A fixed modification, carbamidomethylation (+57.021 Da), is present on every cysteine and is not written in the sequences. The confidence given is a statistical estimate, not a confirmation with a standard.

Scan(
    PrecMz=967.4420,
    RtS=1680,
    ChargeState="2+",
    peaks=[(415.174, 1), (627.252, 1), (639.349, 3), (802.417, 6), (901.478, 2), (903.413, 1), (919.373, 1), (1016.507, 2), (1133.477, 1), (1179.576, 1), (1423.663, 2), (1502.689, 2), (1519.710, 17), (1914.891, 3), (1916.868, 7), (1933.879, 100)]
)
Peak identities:
| m/z | ion |
|---|---|
| 639.349 | y6+ |
| 802.417 | y7+ |
| 901.478 | y8+ |
| 1016.507 | y9+ |
| 1179.576 | y10+ |
| 1519.710 | y13+ |
| 415.174 | b4+ |
| 627.252 | b6+ |
| 1502.689 | y13-NH3+ |
| 1933.879 | precursor+ |
Potential peptides:
1. LDGEPDQYDVYGNPVPR - 0.90
PTMs: none; Monoisotopic mass: 1932.8854 Da; From protein: CUE domain-containing protein (PDIGIT_LOCUS131, A0A9W4U2E6); Position in protein: 231-247; Species: Periconia digitata; Measured neutral mass: 1932.869 Da

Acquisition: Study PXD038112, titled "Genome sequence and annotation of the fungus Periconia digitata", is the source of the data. The sample material stems from Periconia digitata. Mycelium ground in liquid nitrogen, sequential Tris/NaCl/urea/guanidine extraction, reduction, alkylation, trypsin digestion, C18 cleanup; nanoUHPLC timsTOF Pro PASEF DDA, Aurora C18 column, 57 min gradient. Digestion protease: trypsin. Spectrometer: timsTOF Pro.